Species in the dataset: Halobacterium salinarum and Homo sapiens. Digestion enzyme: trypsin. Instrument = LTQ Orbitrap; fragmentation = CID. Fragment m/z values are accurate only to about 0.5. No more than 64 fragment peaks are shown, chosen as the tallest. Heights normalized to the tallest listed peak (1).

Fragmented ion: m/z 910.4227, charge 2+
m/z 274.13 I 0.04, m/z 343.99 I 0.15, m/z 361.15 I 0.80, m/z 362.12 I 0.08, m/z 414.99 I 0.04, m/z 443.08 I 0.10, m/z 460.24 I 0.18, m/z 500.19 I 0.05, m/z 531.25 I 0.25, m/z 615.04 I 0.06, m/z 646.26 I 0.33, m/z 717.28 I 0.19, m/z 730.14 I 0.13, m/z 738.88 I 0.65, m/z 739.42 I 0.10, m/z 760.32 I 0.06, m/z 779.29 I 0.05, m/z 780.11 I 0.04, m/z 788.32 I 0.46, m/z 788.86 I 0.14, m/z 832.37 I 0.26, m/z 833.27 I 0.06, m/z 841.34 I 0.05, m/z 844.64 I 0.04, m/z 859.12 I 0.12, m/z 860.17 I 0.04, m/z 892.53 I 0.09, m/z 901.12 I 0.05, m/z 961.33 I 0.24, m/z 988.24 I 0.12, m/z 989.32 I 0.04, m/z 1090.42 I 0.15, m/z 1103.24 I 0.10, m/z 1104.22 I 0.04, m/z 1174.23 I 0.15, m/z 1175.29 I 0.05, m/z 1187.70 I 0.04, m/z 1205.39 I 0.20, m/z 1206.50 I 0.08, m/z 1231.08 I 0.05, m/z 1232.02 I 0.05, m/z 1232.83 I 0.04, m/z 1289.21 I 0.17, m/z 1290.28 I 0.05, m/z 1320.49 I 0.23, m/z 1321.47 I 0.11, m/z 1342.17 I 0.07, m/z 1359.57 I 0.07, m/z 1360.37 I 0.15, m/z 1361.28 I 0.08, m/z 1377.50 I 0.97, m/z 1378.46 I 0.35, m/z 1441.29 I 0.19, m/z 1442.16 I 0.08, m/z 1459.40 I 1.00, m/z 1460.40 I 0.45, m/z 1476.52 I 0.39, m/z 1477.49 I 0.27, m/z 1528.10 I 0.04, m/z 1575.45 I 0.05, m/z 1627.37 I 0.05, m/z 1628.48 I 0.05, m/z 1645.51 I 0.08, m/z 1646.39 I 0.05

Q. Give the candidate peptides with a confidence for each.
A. MLVVGDDEEDADAVSVR (0.99)

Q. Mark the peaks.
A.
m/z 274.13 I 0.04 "y2", m/z 343.99 I 0.15 "b3 or y3-NH3", m/z 361.15 I 0.80 "y3", m/z 362.12 I 0.08 "y3 isotope", m/z 414.99 I 0.04 "?", m/z 443.08 I 0.10 "b4", m/z 460.24 I 0.18 "y4", m/z 500.19 I 0.05 "b5", m/z 531.25 I 0.25 "y5", m/z 615.04 I 0.06 "?", m/z 646.26 I 0.33 "y6", m/z 717.28 I 0.19 "y7", m/z 730.14 I 0.13 "b7", m/z 738.88 I 0.65 "y14++", m/z 739.42 I 0.10 "?", m/z 760.32 I 0.06 "?", m/z 779.29 I 0.05 "y15-H2O++", m/z 780.11 I 0.04 "?", m/z 788.32 I 0.46 "y15++", m/z 788.86 I 0.14 "?", m/z 832.37 I 0.26 "y8", m/z 833.27 I 0.06 "y8 isotope", m/z 841.34 I 0.05 "b8-H2O", m/z 844.64 I 0.04 "?", m/z 859.12 I 0.12 "?", m/z 860.17 I 0.04 "?", m/z 892.53 I 0.09 "?", m/z 901.12 I 0.05 "?", m/z 961.33 I 0.24 "y9", m/z 988.24 I 0.12 "b9", m/z 989.32 I 0.04 "b9 isotope", m/z 1090.42 I 0.15 "y10", m/z 1103.24 I 0.10 "b10", m/z 1104.22 I 0.04 "b10 isotope", m/z 1174.23 I 0.15 "?", m/z 1175.29 I 0.05 "?", m/z 1187.70 I 0.04 "?", m/z 1205.39 I 0.20 "y11", m/z 1206.50 I 0.08 "y11 isotope", m/z 1231.08 I 0.05 "?", m/z 1232.02 I 0.05 "?", m/z 1232.83 I 0.04 "?", m/z 1289.21 I 0.17 "?", m/z 1290.28 I 0.05 "?", m/z 1320.49 I 0.23 "y12", m/z 1321.47 I 0.11 "y12 isotope", m/z 1342.17 I 0.07 "?", m/z 1359.57 I 0.07 "y13-H2O", m/z 1360.37 I 0.15 "b13", m/z 1361.28 I 0.08 "b13 isotope", m/z 1377.50 I 0.97 "y13", m/z 1378.46 I 0.35 "y13 isotope", m/z 1441.29 I 0.19 "?", m/z 1442.16 I 0.08 "?", m/z 1459.40 I 1.00 "b14", m/z 1460.40 I 0.45 "b14 isotope", m/z 1476.52 I 0.39 "y14", m/z 1477.49 I 0.27 "y14 isotope", m/z 1528.10 I 0.04 "?", m/z 1575.45 I 0.05 "y15", m/z 1627.37 I 0.05 "?", m/z 1628.48 I 0.05 "?", m/z 1645.51 I 0.08 "b16", m/z 1646.39 I 0.05 "b16 isotope"

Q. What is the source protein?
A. Threonine--tRNA ligase (thrS, Q9HP27, Halobacterium salinarum), residues 590 to 606.

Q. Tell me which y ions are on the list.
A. y2, y3, y4, y5, y6, y7, y8, y9, y10, y11, y12, y13, y14 and y15.